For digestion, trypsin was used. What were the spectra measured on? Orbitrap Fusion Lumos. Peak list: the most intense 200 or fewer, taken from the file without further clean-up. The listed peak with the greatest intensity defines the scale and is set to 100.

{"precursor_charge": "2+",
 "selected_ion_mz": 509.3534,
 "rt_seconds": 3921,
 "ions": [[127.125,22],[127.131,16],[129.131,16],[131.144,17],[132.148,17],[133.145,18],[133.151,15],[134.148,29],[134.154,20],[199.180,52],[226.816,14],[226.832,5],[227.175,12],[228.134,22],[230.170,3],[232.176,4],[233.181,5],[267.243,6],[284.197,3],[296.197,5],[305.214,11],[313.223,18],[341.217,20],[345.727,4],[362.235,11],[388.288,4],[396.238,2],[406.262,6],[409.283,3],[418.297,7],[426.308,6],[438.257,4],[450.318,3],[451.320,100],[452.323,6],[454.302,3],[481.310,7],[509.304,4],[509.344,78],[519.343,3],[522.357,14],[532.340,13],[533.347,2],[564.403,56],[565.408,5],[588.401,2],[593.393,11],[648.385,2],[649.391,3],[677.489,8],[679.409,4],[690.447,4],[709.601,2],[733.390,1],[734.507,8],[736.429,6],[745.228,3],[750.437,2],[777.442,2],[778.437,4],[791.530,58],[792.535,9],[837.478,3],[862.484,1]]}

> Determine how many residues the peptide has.
Number of residues: 7.

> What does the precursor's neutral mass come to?
Neutral mass: 1016.692 Da; formula: (m/z − 1.00728) × 2.

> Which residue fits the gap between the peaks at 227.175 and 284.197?
For a gap of 57.022, the match is glycine (G), with residue mass 57.021.

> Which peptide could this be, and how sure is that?
1. LIGGLIK(+304.21), 0.90
2. ILGGLLK(+304.21), 0.05
Leucine and isoleucine cannot be told apart here.

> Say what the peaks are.
reporter ion at 127.125, reporter ion at 127.131, reporter ion at 129.131, reporter ion at 131.144, reporter ion at 132.148, reporter ion at 133.145, reporter ion at 133.151, reporter ion at 134.148, reporter ion at 134.154, a2 at 199.180, b2 at 227.175, internal IGG at 228.134, b3 at 284.197, tag ion at 305.214, a4 at 313.223, b4 at 341.217, a5 at 426.308, y1 at 451.320, y1 M+1 at 452.323, b5 at 454.302, y2 at 564.403, y2 M+1 at 565.408, y3 at 677.489, y4 at 734.507, y5 at 791.530, y5 M+1 at 792.535